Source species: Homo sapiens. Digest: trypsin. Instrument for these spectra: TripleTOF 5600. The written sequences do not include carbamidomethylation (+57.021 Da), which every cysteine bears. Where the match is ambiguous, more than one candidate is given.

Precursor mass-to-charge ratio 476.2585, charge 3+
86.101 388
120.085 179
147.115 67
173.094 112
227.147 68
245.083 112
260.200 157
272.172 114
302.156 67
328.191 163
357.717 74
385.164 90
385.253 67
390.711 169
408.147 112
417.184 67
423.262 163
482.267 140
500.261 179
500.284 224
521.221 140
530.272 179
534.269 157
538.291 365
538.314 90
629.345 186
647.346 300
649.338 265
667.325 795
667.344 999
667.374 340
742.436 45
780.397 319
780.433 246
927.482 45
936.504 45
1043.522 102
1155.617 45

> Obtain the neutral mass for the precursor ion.
The value is 1425.754 Da, the product of (m/z − 1.00728) and 3.

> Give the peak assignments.
y1 147.115
b2 173.094
y2 260.200
internal VLD 328.191
b4 385.253
y6^2+ 390.711
y3 423.262
b5-H2O 482.267
b5 500.284
y4 538.291
b6-H2O 629.345
b6 647.346
y5 667.325
y6 780.433
y7 927.482
y9 1155.617

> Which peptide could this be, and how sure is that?
TAVLDFIEDYLK
Confidence in the match: 99%
Competing matches: none

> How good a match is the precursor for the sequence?
Computed m/z 476.2537, giving +10.2 ppm error.